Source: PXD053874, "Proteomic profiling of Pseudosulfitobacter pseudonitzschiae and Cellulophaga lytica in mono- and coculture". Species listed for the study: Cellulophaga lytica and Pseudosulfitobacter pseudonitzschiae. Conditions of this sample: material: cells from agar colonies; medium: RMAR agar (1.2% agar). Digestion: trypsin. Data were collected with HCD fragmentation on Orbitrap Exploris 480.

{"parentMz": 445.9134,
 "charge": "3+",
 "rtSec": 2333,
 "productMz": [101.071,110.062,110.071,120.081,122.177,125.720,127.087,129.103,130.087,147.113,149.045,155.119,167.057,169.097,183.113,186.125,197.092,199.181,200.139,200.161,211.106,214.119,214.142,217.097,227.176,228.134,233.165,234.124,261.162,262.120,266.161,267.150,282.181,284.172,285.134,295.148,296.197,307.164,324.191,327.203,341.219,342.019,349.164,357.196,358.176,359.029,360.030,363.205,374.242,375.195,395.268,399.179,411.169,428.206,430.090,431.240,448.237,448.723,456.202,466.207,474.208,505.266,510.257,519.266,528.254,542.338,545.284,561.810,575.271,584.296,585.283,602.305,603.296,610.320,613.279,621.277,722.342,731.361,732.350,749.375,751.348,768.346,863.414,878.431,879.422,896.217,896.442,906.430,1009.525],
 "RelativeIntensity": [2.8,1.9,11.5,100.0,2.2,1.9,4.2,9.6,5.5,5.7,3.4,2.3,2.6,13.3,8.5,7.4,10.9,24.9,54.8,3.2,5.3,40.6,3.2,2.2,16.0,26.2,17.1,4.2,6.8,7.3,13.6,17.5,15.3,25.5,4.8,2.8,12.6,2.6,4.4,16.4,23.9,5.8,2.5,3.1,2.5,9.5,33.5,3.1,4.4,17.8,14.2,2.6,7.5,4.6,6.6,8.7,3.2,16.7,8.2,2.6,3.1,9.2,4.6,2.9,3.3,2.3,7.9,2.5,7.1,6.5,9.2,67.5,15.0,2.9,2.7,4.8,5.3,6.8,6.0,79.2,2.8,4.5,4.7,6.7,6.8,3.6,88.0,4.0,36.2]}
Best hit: VNLLFFGNFHK (confidence 99%)
Modified residues: none
Formula: C66H94N16O14
Mass error: +3.6 ppm
Cleavages seen: 9 of 10
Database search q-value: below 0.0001
Protein match: Metal-dependent phosphohydrolase HD sub domain protein (Celly_1627, F0RAA7)
Species: Cellulophaga lytica
Measured neutral mass: 1334.718 Da
Explained peaks:
110.071 imm(H)
120.081 imm(F)
129.103 y1-H2O
130.087 y1-NH3
147.113 y1
186.125 a2
197.092 b2-NH3
199.181 int. LL-CO
200.139 int. NL-CO
214.119 b2
227.176 int. LL
228.134 int. NL
233.165 int. LF-CO
234.124 int. NF-CO
261.162 int. LF
262.120 int. NF
266.161 y2-H2O
284.172 y2
285.134 int. FH
327.203 b3
341.219 int. NLL
374.242 int. LLF
399.179 int. NFH
431.240 y3
448.723 y7²⁺
456.202 int. GNFH
466.207 int. FFGN
505.266 y8²⁺
528.254 y4-NH3
545.284 y4
561.810 y9²⁺
585.283 y5-NH3
602.305 y5
610.320 y10-NH3²⁺
732.350 y6-NH3
749.375 y6
879.422 y7-NH3
896.442 y7
1009.525 y8